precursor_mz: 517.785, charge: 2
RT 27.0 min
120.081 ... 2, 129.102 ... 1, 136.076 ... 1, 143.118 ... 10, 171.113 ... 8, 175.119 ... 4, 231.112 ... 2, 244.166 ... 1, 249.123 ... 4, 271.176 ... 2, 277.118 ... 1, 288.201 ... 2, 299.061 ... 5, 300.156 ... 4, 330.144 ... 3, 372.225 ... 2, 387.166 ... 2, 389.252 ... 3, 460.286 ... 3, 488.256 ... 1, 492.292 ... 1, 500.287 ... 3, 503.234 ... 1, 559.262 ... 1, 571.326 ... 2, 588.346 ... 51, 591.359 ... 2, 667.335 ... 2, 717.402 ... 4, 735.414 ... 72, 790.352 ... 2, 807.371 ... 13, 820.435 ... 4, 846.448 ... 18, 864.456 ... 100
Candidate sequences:
  AVEFAGATLR, secure, 99%
Molecular formula: C46H75N13O14
Theoretical neutral mass: 1033.5556 Da
Matched intensity: 87%
Bonds covered: 7 of 9
Protein match: Lupus La protein (CHLRE_17g724200v5, A0A2K3CQH8)
Location: 176-185
Measured neutral mass: 1033.555 Da
Order taken from the database: A1-V2, A5-G6
Fragment ions: 120.08 is imm(F) | 143.12 is a_2 | 171.11 is b_2 | 175.12 is y_1 | 249.12 is int EF-CO | 271.18 is y_2-NH3 | 277.12 is int EF | 288.20 is y_2 | 300.16 is b_3 | 372.23 is y_3-NH3 | 389.25 is y_3 | 460.29 is y_4 | 500.29 is y_5-NH3 | 588.35 is y_6 | 717.40 is y_7-H2O | 735.41 is y_7 | 846.45 is y_8-H2O | 864.46 is y_8

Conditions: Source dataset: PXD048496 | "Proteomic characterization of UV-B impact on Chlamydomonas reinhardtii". The sample was obtained from Chlamydomonas reinhardtii. Sample conditions: material: cells, membrane-enriched pellet; treatment: UV-B; time: 16 h; medium: High Salt Medium. Cleaved with trypsin. Acquired on Q Exactive HF.